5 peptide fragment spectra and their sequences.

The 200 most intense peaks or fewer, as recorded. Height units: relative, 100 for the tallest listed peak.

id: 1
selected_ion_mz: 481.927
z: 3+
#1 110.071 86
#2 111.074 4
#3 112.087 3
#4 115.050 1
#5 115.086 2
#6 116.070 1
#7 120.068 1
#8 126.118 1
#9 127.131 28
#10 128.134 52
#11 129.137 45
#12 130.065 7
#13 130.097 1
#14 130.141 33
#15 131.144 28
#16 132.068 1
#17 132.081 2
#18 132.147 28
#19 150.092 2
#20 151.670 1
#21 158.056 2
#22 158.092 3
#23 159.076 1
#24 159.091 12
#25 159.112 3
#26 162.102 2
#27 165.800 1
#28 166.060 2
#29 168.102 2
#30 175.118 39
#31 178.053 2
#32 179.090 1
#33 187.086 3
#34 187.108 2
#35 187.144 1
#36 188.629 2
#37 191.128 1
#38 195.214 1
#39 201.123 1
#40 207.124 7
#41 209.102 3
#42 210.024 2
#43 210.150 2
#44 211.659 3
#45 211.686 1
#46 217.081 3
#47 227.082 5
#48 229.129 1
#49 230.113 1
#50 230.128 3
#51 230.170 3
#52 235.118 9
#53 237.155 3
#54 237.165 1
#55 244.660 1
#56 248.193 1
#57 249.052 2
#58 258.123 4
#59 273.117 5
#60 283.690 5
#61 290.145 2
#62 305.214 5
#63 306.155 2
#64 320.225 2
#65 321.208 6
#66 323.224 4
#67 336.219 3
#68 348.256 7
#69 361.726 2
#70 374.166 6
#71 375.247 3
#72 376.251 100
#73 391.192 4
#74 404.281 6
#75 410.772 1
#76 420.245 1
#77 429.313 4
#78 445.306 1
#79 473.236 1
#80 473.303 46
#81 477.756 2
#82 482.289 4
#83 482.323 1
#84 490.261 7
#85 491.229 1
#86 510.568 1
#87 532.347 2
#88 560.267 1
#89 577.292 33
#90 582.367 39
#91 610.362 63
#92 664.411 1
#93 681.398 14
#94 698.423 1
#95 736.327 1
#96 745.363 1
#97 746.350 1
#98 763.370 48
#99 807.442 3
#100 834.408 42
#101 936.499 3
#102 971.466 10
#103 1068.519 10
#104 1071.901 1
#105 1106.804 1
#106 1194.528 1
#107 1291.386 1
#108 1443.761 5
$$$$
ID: [+304.2071]-APHAWSVTDR
Match confidence: secure
Modified residues: a TMTpro tag on the N-terminus | Explained intensity: 88% | Neutral mass: 1442.759 Da
Fragment matches: 110.07 -> imm. H | 111.07 -> imm. H isotope | 112.09 -> imm. R-NH3 | 126.12 -> reporter ion | 127.13 -> reporter ion | 128.13 -> reporter ion | 129.14 -> reporter ion | 130.14 -> reporter ion | 131.14 -> reporter ion | 132.15 -> reporter ion | 158.09 -> y1-NH3 | 159.09 -> imm. W | 159.11 -> SV-CO internal | 175.12 -> y1 | 187.11 -> SV internal | 201.12 -> VT internal | 207.12 -> PH-CO internal | 209.10 -> HA internal | 217.08 -> TD internal | 230.13 -> AW-CO internal | 235.12 -> PH internal | 258.12 -> AW internal | 273.12 -> y2-NH3 | 290.15 -> y2 | 305.21 -> cleaved tag | 306.16 -> PHA internal | 348.26 -> a1 | 374.17 -> y3-NH3 | 376.25 -> b1 | 391.19 -> y3 | 445.31 -> a2 | 473.24 -> y4-NH3 | 473.30 -> b2 | 477.76 -> b6(2+) | 490.26 -> y4 | 560.27 -> y5-NH3 | 577.29 -> y5 | 582.37 -> a3 | 610.36 -> b3 | 681.40 -> b4 | 745.36 -> y6-H2O | 746.35 -> y6-NH3 | 763.37 -> y6 | 834.41 -> y7 | 936.50 -> b6-H2O | 971.47 -> y8 | 1068.52 -> y9 | 1443.76 -> precursor

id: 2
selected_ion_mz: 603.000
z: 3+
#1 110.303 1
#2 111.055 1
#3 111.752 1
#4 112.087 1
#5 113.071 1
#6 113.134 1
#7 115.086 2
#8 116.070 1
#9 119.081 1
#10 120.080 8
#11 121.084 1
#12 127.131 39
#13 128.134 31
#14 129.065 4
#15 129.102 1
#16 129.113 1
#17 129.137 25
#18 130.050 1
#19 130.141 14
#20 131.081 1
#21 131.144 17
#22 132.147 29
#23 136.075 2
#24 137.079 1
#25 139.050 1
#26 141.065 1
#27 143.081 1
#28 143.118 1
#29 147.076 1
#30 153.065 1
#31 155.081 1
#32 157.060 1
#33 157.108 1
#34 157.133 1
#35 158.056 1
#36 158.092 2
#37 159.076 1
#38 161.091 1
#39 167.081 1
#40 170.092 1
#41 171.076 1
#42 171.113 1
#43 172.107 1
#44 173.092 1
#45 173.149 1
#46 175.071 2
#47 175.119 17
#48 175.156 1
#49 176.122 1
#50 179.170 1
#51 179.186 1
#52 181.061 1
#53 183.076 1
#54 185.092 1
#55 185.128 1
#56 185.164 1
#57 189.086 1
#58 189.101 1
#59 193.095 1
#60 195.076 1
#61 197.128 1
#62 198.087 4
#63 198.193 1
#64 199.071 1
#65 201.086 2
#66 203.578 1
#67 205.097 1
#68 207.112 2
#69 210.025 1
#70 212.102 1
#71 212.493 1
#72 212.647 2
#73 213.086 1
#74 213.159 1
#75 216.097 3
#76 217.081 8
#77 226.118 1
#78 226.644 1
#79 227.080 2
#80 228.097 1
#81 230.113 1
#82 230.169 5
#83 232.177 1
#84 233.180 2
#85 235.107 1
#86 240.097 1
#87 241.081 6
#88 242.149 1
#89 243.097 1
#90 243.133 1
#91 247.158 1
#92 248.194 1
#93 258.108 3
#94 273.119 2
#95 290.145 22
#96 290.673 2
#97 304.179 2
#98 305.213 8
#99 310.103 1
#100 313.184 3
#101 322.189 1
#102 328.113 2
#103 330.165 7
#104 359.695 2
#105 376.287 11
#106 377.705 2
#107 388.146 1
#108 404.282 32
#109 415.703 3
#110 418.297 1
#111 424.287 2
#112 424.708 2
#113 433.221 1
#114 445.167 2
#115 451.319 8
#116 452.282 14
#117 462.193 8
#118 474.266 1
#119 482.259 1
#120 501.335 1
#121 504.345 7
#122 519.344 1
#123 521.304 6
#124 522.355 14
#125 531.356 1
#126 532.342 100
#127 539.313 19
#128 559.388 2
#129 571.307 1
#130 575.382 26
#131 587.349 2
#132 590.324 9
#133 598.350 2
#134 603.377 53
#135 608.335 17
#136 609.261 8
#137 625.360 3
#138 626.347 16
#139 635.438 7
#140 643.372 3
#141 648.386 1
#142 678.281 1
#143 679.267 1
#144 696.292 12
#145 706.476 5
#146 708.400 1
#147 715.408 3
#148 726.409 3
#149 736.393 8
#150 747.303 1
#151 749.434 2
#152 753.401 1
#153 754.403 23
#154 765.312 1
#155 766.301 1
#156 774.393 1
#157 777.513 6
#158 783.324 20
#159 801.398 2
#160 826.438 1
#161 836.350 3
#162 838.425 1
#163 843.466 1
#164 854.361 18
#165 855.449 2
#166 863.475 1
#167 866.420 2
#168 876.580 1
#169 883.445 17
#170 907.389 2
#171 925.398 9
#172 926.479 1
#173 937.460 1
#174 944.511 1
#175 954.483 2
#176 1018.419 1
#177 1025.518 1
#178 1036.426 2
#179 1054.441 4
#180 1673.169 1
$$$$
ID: [+304.2071]-LTETNTQQLEAVR
Match confidence: probable
Modified residues: a TMTpro tag on the N-terminus | Explained intensity: 23% | Neutral mass: 1805.978 Da
Fragment matches: 112.09 -> imm. R-NH3 | 127.13 -> reporter ion | 128.13 -> reporter ion | 129.11 -> imm. R | 129.14 -> reporter ion | 130.14 -> reporter ion | 131.14 -> reporter ion | 132.15 -> reporter ion | 157.11 -> y1-H2O | 158.09 -> y1-NH3 | 175.12 -> y1 | 176.12 -> y1 isotope | 305.21 -> cleaved tag | 418.30 -> b1 | 474.27 -> y4 | 501.34 -> b2-H2O | 519.34 -> b2 | 587.35 -> y5 | 648.39 -> b3 | 715.41 -> y6 | 749.43 -> b4 | 826.44 -> y7-NH3 | 843.47 -> y7 | 863.48 -> b5 | 944.51 -> y8

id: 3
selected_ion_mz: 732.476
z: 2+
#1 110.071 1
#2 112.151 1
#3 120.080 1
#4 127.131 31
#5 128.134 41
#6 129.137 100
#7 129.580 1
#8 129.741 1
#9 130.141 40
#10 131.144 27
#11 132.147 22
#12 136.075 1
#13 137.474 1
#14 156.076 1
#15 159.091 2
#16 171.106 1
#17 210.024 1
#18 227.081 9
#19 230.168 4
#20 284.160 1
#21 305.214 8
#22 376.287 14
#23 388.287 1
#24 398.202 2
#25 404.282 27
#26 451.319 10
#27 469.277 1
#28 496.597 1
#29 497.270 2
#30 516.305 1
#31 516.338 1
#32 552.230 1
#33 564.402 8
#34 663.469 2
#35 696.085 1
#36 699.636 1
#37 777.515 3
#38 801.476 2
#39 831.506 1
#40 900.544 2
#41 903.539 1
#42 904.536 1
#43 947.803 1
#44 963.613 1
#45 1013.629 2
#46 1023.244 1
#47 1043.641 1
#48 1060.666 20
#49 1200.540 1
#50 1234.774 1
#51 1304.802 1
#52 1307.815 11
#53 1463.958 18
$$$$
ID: [+304.2071]-VPSVNVLK[+304.2071]
Match confidence: probable
Modified residues: a TMTpro tag on the N-terminus and a TMTpro tag on K8 | Explained intensity: 84% | Neutral mass: 1462.937 Da
Fragment matches: 127.13 -> reporter ion | 128.13 -> reporter ion | 129.14 -> reporter ion | 130.14 -> reporter ion | 131.14 -> reporter ion | 132.15 -> reporter ion | 284.16 -> PSV internal | 305.21 -> cleaved tag | 376.29 -> a1 | 398.20 -> PSVN internal | 404.28 -> b1 | 451.32 -> y1 | 497.27 -> PSVNV internal | 564.40 -> y2 | 663.47 -> y3 | 777.52 -> y4 | 801.48 -> b5 | 900.54 -> b6 | 963.61 -> y6 | 1013.63 -> b7 | 1043.64 -> y7-NH3 | 1060.67 -> y7

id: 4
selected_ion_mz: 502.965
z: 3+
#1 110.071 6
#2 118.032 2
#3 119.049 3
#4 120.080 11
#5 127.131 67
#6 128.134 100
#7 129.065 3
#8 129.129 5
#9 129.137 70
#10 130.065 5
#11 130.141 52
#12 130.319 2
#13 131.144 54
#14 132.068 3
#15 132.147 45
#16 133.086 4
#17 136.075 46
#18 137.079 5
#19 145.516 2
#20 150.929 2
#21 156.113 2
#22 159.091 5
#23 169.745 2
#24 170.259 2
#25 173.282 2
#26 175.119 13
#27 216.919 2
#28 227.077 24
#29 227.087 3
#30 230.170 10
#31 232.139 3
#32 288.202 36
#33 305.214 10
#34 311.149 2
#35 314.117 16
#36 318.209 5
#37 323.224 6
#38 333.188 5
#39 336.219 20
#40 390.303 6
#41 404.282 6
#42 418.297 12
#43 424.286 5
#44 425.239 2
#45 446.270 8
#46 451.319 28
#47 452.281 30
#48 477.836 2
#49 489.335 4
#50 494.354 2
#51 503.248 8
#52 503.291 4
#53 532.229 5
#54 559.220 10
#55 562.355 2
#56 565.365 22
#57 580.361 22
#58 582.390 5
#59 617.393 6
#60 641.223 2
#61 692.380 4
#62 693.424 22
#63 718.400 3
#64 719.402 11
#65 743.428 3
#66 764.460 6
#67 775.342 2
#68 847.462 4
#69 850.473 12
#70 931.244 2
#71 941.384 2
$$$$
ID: [+304.2071]-FLQAYEK[+304.2071]
Match confidence: probable
Modified residues: a TMTpro tag on the N-terminus and a TMTpro tag on K7 | Explained intensity: 66% | Neutral mass: 1505.873 Da
Fragment matches: 120.08 -> imm. F | 127.13 -> reporter ion | 128.13 -> reporter ion | 129.13 -> reporter ion | 129.14 -> reporter ion | 130.14 -> reporter ion | 131.14 -> reporter ion | 132.15 -> reporter ion | 136.08 -> imm. Y | 137.08 -> imm. Y isotope | 305.21 -> cleaved tag | 424.29 -> a1 | 451.32 -> y1 | 452.28 -> b1 | 562.36 -> y2-H2O | 565.37 -> b2 | 580.36 -> y2 | 693.42 -> b3 | 743.43 -> y3 | 764.46 -> b4

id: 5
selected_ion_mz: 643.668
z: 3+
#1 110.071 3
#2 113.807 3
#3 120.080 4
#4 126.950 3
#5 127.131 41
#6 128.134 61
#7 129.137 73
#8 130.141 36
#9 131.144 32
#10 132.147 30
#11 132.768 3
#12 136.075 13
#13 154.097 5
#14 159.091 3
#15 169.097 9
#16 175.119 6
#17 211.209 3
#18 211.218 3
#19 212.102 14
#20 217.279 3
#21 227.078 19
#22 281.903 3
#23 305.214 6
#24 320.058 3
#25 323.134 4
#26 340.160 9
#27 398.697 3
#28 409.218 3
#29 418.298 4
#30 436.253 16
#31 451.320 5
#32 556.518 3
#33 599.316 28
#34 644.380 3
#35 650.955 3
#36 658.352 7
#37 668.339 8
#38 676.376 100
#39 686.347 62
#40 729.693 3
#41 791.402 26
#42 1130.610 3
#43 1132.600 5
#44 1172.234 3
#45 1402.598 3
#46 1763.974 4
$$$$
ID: [+304.2071]-MYSPNQIDPAVSFR
Match confidence: secure
Modified residues: a TMTpro tag on the N-terminus | Explained intensity: 85% | Neutral mass: 1927.982 Da
Fragment matches: 120.08 -> imm. F | 127.13 -> reporter ion | 128.13 -> reporter ion | 129.14 -> reporter ion | 130.14 -> reporter ion | 131.14 -> reporter ion | 132.15 -> reporter ion | 136.08 -> imm. Y | 169.10 -> PA internal | 175.12 -> y1 | 212.10 -> PN internal | 305.21 -> cleaved tag | 340.16 -> PNQ internal | 409.22 -> y3 | 436.25 -> b1 | 599.32 -> b2 | 658.35 -> a3 | 668.34 -> b3-H2O | 676.38 -> y6 | 686.35 -> b3 | 791.40 -> y7

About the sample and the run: The proteins underwent trypsin digestion. The mass spectrometer was Orbitrap Exploris 480. Multiply charged fragments may be listed at their singly charged m/z, since the data were charge-deconvoluted.